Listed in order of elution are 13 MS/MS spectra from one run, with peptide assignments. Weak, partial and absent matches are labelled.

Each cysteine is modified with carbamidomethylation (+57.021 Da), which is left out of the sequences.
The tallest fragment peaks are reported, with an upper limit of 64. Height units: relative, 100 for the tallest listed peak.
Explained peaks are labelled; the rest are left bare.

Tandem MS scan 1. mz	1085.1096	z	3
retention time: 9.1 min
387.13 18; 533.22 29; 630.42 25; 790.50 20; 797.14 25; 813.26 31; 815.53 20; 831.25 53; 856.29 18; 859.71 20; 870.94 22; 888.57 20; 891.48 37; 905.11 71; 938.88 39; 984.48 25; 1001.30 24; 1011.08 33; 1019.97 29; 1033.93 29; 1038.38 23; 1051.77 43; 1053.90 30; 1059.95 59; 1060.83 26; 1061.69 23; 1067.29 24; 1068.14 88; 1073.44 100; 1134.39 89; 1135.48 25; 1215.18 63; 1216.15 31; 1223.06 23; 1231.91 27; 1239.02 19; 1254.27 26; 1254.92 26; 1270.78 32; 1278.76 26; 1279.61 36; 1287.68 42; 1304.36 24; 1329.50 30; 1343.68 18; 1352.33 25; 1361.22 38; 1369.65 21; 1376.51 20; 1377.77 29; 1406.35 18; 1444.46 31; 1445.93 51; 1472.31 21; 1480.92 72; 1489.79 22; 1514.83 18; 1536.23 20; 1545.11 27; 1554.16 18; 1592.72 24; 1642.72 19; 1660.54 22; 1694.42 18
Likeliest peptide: unknown
Precursor neutral mass: 3252.307 Da

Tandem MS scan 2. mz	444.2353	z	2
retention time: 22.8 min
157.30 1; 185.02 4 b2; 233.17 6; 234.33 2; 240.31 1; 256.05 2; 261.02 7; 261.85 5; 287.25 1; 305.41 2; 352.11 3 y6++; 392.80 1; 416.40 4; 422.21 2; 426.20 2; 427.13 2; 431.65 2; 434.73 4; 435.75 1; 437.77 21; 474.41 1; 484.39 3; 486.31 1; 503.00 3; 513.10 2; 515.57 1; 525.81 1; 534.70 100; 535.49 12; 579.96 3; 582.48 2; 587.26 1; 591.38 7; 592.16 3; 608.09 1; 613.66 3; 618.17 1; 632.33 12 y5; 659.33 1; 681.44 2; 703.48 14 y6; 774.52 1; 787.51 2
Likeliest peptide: LAAPSWDK
Reliability: moderate
Precursor neutral mass: 886.456 Da

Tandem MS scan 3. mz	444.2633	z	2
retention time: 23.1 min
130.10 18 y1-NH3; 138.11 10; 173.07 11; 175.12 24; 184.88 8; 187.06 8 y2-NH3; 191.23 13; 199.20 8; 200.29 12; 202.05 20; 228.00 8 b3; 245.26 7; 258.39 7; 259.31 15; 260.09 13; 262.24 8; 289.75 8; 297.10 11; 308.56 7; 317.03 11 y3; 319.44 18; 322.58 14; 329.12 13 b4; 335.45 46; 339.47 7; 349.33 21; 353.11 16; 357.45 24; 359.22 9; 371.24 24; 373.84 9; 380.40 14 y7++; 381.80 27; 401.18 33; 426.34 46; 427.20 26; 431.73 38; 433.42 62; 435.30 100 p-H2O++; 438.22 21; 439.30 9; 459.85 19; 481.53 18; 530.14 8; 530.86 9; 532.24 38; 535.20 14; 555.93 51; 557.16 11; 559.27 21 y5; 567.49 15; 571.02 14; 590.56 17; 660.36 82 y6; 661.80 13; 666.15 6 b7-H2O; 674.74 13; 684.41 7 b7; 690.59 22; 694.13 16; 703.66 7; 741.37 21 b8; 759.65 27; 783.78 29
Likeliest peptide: GAVTEIIGK
Reliability: moderate
Precursor neutral mass: 886.512 Da

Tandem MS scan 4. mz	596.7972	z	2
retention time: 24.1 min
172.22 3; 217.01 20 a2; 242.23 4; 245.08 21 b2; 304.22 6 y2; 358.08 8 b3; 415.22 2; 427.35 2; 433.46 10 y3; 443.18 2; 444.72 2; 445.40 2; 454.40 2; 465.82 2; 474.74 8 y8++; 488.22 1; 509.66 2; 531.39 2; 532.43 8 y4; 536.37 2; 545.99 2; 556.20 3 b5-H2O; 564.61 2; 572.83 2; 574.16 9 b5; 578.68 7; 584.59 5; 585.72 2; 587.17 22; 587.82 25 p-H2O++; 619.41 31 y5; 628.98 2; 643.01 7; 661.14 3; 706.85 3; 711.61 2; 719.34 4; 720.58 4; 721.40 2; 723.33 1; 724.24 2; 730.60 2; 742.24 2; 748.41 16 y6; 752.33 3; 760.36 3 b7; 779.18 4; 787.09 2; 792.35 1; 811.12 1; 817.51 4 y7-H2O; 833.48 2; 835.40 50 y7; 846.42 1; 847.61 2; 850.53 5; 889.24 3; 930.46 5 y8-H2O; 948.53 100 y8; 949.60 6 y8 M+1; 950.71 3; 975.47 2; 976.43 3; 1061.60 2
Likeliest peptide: MILSESVEER
Reliability: very high
Matched intensity: 72%
Protein's organism: Anaerotignum neopropionicum
Precursor neutral mass: 1191.580 Da

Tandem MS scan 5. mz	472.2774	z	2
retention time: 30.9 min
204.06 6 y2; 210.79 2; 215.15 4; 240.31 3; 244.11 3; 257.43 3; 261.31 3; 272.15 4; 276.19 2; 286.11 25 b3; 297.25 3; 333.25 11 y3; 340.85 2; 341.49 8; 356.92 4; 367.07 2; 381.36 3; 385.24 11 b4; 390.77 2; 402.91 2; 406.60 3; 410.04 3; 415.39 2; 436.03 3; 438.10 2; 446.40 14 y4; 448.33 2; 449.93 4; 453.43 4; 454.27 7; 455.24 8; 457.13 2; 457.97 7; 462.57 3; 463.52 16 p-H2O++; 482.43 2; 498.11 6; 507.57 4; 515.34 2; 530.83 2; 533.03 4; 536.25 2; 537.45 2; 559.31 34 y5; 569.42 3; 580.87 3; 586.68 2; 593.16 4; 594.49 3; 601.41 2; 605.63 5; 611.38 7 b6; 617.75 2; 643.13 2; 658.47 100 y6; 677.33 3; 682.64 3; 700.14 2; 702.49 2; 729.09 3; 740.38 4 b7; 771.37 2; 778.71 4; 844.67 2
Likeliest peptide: DGIVILEGK
Reliability: very high
Matched intensity: 58%
Protein's organism: Acetobacterium wieringae
Precursor neutral mass: 942.540 Da

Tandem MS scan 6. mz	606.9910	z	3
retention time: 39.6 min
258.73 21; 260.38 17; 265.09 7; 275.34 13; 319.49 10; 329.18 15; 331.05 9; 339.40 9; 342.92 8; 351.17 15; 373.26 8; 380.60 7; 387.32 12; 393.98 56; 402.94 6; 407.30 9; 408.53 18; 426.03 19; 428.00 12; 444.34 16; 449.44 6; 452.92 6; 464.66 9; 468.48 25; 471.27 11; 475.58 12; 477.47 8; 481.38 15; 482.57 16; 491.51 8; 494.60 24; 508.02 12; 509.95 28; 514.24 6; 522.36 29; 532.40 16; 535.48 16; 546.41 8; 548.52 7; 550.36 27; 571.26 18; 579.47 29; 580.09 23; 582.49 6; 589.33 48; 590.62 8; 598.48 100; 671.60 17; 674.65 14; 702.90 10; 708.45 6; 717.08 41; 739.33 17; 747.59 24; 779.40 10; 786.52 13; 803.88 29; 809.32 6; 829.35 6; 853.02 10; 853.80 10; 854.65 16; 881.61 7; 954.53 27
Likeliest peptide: no confident match
Precursor neutral mass: 1817.951 Da

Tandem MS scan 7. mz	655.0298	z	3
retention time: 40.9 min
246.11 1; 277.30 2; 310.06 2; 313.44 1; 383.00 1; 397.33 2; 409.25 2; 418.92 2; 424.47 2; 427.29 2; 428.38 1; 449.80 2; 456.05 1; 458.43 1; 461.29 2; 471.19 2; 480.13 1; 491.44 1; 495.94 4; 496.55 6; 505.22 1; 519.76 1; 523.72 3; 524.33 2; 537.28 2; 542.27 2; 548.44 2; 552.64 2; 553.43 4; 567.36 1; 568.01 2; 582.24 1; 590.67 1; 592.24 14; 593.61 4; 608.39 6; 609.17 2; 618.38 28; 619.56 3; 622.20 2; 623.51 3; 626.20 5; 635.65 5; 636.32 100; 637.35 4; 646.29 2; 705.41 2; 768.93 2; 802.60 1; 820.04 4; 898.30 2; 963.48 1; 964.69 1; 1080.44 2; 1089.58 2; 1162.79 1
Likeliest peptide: none found
Precursor neutral mass: 1962.068 Da

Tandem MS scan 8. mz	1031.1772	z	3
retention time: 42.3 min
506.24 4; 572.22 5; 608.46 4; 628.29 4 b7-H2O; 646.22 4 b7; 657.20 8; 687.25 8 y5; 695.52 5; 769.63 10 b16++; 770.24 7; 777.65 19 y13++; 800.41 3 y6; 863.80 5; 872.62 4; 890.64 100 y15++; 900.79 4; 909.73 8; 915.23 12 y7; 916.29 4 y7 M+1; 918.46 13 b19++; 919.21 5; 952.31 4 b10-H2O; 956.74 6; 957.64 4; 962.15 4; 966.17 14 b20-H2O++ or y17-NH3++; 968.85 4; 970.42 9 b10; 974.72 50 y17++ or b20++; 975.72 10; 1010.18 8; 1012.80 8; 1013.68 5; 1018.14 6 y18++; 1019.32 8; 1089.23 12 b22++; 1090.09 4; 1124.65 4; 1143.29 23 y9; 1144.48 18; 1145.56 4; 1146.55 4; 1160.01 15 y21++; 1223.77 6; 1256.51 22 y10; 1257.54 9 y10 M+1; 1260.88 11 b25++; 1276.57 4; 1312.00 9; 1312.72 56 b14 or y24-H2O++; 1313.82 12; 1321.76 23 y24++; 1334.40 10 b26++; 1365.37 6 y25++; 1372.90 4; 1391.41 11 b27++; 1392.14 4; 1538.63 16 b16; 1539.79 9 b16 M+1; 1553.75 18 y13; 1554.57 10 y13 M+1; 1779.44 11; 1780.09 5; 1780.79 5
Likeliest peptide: STSSSPVKPVSSPAPEPSIILDDLDM[Oxidation]DKY
Reliability: very high
Matched intensity: 71%
Protein's organism: Acetobacterium wieringae
Precursor neutral mass: 3090.510 Da

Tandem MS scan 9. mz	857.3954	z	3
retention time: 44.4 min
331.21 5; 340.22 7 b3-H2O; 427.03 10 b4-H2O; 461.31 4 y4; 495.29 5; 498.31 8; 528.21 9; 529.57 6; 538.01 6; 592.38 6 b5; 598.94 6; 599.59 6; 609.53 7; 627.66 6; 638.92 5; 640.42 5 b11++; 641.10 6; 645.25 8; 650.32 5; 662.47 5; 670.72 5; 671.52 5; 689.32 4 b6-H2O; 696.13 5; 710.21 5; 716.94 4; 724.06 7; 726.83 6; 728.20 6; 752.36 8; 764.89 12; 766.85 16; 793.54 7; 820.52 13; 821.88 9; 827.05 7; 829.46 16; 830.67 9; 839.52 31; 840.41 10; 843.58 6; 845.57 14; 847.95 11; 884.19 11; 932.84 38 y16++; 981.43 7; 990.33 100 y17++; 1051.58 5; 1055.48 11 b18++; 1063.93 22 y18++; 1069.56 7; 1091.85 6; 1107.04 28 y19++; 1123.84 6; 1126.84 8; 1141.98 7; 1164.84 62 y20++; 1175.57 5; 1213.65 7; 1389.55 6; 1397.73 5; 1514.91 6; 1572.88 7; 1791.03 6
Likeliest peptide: ELDSFDEPECGLFEEIAKEQGK
Reliability: high
Matched intensity: 42%
Precursor neutral mass: 2569.164 Da

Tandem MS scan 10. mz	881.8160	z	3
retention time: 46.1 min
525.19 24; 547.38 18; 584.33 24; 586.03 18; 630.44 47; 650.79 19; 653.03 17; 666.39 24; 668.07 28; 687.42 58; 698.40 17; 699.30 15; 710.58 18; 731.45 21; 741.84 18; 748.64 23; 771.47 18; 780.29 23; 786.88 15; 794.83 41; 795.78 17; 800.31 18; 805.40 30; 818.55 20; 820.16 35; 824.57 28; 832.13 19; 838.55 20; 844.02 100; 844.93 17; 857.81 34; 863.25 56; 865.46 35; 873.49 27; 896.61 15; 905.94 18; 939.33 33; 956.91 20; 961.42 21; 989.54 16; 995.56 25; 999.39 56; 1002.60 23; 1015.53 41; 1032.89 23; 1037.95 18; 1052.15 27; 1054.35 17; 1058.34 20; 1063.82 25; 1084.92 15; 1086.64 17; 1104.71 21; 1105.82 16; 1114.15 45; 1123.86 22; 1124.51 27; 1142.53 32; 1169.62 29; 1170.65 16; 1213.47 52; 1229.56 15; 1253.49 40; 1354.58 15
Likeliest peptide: unidentified
Precursor neutral mass: 2642.426 Da

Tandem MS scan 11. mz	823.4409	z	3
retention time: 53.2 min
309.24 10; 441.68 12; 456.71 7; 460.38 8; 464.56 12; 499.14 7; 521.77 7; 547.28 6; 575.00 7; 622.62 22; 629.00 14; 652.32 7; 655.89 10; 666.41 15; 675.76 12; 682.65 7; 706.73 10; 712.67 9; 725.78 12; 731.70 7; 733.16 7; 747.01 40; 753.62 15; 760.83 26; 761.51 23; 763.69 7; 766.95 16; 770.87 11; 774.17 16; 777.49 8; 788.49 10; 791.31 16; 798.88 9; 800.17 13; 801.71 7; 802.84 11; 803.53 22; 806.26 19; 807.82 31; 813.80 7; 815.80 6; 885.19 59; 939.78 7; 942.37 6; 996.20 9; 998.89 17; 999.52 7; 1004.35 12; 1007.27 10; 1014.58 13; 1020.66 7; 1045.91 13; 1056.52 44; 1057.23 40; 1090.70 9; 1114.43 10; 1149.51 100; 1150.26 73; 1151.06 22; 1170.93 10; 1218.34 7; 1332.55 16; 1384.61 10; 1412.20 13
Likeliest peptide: none found
Precursor neutral mass: 2467.301 Da

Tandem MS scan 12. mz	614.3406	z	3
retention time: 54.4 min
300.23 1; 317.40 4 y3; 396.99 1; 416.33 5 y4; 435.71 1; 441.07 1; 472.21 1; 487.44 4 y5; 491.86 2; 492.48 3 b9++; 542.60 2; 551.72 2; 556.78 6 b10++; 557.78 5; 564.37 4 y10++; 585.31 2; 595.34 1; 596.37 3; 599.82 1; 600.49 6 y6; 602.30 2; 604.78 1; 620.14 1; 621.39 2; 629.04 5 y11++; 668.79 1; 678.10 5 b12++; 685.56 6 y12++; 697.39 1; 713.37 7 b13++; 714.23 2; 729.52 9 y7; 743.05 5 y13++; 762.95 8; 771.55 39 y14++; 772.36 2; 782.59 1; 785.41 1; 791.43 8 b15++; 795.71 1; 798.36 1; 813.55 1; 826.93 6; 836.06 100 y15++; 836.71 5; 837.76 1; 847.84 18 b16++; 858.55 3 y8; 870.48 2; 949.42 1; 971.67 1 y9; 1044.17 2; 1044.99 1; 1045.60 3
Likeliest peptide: GIEGDIERLEELAVGIK
Reliability: very high
Matched intensity: 77%
Precursor neutral mass: 1840.000 Da

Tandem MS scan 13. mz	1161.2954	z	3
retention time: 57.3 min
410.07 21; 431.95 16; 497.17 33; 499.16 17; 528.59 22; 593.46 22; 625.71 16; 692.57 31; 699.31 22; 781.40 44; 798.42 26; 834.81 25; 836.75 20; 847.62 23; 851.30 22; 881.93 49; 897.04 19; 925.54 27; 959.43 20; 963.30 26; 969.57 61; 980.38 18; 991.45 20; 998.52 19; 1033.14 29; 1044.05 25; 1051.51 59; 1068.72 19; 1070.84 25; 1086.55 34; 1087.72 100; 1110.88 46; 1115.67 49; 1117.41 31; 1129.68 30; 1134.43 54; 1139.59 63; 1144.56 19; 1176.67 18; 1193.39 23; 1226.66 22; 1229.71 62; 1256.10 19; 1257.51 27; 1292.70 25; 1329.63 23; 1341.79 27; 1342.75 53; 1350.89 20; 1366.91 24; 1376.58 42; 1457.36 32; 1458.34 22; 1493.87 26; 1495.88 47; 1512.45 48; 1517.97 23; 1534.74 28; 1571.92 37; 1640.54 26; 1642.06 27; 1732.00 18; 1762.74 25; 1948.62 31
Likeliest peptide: unknown
Precursor neutral mass: 3480.864 Da

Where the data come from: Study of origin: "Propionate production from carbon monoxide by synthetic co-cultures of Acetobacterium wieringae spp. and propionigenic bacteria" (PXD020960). Species listed for the study: Acetobacterium wieringae and Anaerotignum neopropionicum DSM 3847. The study asks how a synthetic co-culture of the carboxydotrophic acetogen Acetobacterium wieringae strain JM and the propionigenic Anaerotignum neopropionicum converts carbon monoxide into propionate. Co-cultures grown on CO with acetate were sampled for proteomics at the acetogenic phase (day 4) and at later propionigenic phases (days 11 and 15); gel lanes were cut into slices and measured separately. The sample: strain: Acetobacterium wieringae strain JM + Anaerotignum neopropionicum DSM 3847; material: cell pellet; treatment: carbon monoxide with 20 mM acetate; medium: basal medium with 1 mM formate, 0.1 g/L yeast extract, 20 mM acetate, CO/N2/CO2 (50:30:20) headspace; time: day 15; extract: SDS lysate, in-gel trypsin digest; fraction: gel slice 1. Protease for the digest: trypsin. Acquisition details: instrument LTQ Orbitrap, fragmentation CID. Expect fragment mass errors of up to 0.5 m/z.